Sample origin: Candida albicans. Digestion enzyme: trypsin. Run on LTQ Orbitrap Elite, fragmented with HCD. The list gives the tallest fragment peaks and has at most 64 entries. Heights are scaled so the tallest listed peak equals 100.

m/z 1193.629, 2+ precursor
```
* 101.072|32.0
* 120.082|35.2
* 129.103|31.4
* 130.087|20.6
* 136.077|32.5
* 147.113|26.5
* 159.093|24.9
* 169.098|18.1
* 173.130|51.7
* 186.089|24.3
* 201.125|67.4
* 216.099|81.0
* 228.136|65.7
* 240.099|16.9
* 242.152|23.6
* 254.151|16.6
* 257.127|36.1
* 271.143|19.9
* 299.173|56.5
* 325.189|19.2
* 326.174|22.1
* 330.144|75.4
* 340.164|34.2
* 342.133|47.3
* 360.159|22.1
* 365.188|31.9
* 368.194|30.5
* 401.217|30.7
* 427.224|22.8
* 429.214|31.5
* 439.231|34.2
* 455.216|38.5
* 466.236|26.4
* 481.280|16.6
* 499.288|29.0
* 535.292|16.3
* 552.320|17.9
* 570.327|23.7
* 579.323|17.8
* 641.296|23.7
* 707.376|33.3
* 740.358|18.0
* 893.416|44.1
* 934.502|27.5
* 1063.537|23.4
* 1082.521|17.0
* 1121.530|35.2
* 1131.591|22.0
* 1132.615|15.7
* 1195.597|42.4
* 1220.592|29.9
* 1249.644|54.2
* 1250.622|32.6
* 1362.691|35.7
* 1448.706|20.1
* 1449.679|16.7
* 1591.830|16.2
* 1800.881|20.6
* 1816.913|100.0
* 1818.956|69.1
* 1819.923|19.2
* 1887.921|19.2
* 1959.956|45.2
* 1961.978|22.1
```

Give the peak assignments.
* 101.072 = imm. Q
* 129.103 = y1-18
* 130.087 = y1-17
* 147.113 = y1
* 159.093 = imm. W
* 173.130 = a2
* 201.125 = b2
* 257.127 = internal-NAA
* 299.173 = internal-INA
* 342.133 = internal-PED
* 365.188 = y3
* 429.214 = internal-IWE
* 455.216 = internal-PEDI
* 466.236 = y4
* 481.280 = b5-18
* 499.288 = b5
* 552.320 = b6-18
* 570.327 = b6
* 579.323 = y5
* 707.376 = y6
* 934.502 = y8
* 1063.537 = y9
* 1249.644 = y10
* 1362.691 = y11
* 1816.913 = y15
* 1887.921 = y16

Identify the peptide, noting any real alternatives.
TVINAAPEDIIWENLQLTSMK
Confidence: 99%
Could also be: n/a

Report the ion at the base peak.
m/z 1816.913 corresponds to y15, i.e. the last 15 residues (PEDIIWENLQLTSMK), charge 1+.

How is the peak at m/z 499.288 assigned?
m/z 499.288 is identified as b5, representing the first 5 residues (TVINA), charge 1+.

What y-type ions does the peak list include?
y1, y3, y4, y5, y6, y8, y9, y10, y11, y15 and y16.

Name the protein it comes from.
Phm7p (PHM7, A0A1D8PI19), residues 361 to 381.